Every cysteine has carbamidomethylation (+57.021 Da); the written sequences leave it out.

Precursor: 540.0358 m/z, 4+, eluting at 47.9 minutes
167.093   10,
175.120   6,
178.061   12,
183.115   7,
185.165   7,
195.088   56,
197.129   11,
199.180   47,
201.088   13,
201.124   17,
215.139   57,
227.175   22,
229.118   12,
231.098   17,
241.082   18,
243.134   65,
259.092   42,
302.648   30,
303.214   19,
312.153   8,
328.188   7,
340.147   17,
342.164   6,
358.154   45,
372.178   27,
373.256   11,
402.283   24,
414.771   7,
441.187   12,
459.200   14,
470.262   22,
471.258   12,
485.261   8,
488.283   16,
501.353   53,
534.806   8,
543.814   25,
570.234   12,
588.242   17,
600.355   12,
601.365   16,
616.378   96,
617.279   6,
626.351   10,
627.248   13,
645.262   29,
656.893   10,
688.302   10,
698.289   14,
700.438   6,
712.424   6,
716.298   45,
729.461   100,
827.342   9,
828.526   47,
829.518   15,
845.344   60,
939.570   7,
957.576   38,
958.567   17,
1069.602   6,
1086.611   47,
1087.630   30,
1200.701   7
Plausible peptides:
#1 GHYTEGAELIEEVLDVVRK, 0.99
Mods: none; Elemental formula: C95H153N25O32; Calculated mass: 2156.1113 Da; Matched intensity: 82%; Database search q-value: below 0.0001; Protein match: Tubulin beta-3 chain (TUB-3, Q9NFZ5); Position in protein: 104-122; Protein's organism: Echinococcus multilocularis; Neutral mass: 2156.114 Da
Peak labels: 167.093 [a2], 195.088 [b2], 199.180 [int LI-CO], 201.088 [int AE], 201.124 [int EV-CO], 215.139 [int EL-CO], 227.175 [int LI], 229.118 [int EV], 231.098 [int TE], 241.082 [int EE-H2O], 243.134 [int EL], 259.092 [int EE], 303.214 [y2], 328.188 [int VLD], 340.147 [b3-H2O], 358.154 [b3], 372.178 [int IEE], 402.283 [y3], 414.771 [y7(2+)], 441.187 [b4-H2O], 459.200 [b4], 485.261 [int ELIE], 501.353 [y4], 534.806 [y9-H2O(2+)], 543.814 [y9(2+)], 570.234 [b5-H2O], 588.242 [b5], 600.355 [y10(2+)], 616.378 [y5], 627.248 [b6-H2O], 645.262 [b6], 656.893 [y11(2+)], 688.302 [a7], 698.289 [b7-H2O], 716.298 [b7], 729.461 [y6], 827.342 [b8-H2O], 828.526 [y7], 845.344 [b8], 939.570 [y8-H2O], 957.576 [y8], 1069.602 [y9-NH3], 1086.611 [y9]

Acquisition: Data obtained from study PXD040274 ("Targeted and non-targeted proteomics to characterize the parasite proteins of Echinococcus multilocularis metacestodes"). The specimen is from Echinococcus multilocularis. Sample details: material: metacestode vesicle tissue; method: nanoLC C18, Q Exactive, data-dependent label-free. Proteins were proteolysed with trypsin. The peptide ions were fragmented by HCD.